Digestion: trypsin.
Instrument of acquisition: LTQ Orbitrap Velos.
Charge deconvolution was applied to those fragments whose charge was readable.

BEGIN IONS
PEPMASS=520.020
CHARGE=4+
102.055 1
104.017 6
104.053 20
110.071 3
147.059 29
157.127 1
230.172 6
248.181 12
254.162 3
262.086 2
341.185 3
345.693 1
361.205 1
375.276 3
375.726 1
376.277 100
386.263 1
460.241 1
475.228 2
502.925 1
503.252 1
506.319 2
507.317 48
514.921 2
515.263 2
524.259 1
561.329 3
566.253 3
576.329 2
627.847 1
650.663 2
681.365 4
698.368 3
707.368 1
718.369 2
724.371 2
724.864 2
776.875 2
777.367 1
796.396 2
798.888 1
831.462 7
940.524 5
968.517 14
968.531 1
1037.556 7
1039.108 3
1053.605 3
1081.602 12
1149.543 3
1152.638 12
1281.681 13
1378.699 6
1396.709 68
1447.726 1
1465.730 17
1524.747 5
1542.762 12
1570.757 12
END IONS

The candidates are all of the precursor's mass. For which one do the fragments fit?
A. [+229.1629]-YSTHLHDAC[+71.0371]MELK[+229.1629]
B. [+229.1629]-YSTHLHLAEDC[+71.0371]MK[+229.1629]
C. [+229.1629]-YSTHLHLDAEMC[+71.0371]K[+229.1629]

Best fit: B

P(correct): 99%
Fragment ions: 376.277 y1, 1396.709 b10, 507.317 y2, 104.053 immonium M, 968.517 b6, 1281.681 b9, 1081.602 b7, 1542.762 a11, 1570.757 b11, 1152.638 b8, 831.462 b5, 230.172 tag ion, 1378.699 b10-H2O, 940.524 a6, 681.365 y3, 110.071 immonium H, 341.185 y3^2, 1053.605 a7, 254.162 y2^2, 718.369 b4, 796.396 y4, 776.875 b11-H2O^2, 361.205 b7^3, 524.259 b11^3, 102.055 immonium E